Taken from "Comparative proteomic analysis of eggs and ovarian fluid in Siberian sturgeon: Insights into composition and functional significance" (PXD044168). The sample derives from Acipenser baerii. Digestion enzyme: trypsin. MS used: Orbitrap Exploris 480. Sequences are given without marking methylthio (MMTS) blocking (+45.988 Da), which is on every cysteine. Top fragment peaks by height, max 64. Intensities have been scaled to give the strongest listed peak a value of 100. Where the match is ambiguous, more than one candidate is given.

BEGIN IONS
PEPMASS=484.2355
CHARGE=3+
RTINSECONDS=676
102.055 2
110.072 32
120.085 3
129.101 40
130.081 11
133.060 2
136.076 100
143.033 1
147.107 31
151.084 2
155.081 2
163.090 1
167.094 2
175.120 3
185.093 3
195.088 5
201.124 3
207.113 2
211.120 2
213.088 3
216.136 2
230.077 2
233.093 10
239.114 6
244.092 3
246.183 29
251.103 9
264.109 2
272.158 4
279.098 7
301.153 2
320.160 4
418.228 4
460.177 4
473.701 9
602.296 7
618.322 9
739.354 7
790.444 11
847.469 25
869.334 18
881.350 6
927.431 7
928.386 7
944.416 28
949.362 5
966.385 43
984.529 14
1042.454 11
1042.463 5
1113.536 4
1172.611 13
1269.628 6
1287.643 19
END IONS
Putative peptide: YDSTHGPFKGDVK (99%)
PTMs: none | Monoisotopic mass: 1449.6888 Da | Error: -2.9 ppm | Explained intensity: 55% | Bonds covered: 7 of 12 | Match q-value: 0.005 | Neutral mass: 1449.685 Da
Peak labels: 246.183 (y2) | 418.228 (y4) | 790.444 (y7) | 847.469 (y8) | 984.529 (y9) | 1172.611 (y11) | 1287.643 (y12) | 279.098 (b2) | 129.101 (y1-H2O) | 1269.628 (y12-H2O) | 251.103 (a2) | 155.081 (GP internal) | 167.094 (HG-CO internal) | 195.088 (HG internal) | 211.120 (TH-CO internal) | 239.114 (TH internal) | 301.153 (KGD internal) | 110.072 (imm(H)) | 136.076 (imm(Y))